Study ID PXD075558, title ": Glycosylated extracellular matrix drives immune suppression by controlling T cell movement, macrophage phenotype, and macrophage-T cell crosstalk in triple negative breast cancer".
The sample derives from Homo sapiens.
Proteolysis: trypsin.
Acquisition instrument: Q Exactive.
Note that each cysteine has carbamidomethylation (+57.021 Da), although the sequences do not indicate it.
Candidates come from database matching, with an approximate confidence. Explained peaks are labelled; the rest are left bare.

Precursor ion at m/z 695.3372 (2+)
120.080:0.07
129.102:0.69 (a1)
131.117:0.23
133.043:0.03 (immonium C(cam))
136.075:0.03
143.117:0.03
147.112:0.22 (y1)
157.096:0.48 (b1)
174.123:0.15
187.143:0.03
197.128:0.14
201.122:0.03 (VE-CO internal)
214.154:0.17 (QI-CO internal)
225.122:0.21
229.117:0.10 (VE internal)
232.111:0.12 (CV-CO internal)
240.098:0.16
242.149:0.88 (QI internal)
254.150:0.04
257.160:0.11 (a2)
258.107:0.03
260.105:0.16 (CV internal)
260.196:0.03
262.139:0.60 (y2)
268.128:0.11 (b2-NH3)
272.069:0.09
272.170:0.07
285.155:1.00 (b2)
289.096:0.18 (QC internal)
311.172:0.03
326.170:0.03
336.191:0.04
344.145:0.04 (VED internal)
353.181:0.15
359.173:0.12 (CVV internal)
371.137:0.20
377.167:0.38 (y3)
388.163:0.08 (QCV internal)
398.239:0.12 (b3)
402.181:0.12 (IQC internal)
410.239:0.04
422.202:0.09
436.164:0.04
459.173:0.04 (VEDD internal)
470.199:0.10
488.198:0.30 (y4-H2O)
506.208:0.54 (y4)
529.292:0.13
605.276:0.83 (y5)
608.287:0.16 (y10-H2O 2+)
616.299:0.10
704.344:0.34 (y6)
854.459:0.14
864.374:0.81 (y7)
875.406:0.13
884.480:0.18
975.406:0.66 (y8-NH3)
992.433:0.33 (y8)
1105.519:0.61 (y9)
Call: (+43.01)-LQIQCVVEDDK
Est. probability: 85%
Modified residues: carbamylation on the N-terminus; Calculated mass: 1388.6606 Da; Precursor error: -0.5 ppm; Share of listed intensity explained: 79%; Cleavages seen: 10 of 10; Residues the ladder does not order: none